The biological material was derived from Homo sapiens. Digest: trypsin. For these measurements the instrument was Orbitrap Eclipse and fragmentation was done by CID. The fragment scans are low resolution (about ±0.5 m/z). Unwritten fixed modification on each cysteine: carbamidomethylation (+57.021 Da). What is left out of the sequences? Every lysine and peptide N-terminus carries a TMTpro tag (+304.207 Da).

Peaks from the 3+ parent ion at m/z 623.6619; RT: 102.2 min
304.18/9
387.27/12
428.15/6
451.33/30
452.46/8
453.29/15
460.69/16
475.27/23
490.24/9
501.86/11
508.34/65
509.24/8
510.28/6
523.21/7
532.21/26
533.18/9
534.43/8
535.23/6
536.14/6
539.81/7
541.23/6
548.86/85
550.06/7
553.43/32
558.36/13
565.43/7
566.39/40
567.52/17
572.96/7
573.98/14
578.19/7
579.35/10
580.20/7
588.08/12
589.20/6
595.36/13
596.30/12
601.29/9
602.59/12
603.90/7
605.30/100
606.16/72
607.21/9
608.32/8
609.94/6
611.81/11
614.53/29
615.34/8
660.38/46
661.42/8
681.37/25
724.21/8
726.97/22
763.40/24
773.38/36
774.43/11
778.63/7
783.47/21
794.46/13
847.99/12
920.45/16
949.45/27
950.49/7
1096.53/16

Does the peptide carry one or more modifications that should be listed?
No reportable modification.

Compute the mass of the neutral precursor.
First m/z − 1.00728, then × 3: 1867.964 Da.

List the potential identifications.
#1 TELDWFLQDLER [99%]

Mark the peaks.
ion	m/z
b(7)++	605.30
b(6)++	548.86
y(5)	660.38
y(6)	773.38
b(5)	949.45
y(4)	532.21
b(4)	763.40
b(9)++	726.97
b(10)++	783.47
b(6)	1096.53
y(7)++	460.69
y(7)	920.45
b(11)++	847.99
y(6)++	387.27
y(6) iso1	774.43
y(2)	304.18
y(4) iso1	533.18
y(5) iso1	661.42
b(6)-H2O++	539.81
b(5) iso1	950.49

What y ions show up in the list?
y2, y4, y5, y6 and y7.

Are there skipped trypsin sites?
None were missed.

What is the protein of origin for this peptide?
E3 ubiquitin-protein ligase TTC3 (TTC3, P53804), residues 1543 to 1554.

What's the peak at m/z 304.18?
Assignment for m/z 304.18: y(2), i.e. the last 2 residues (ER), charge 1+.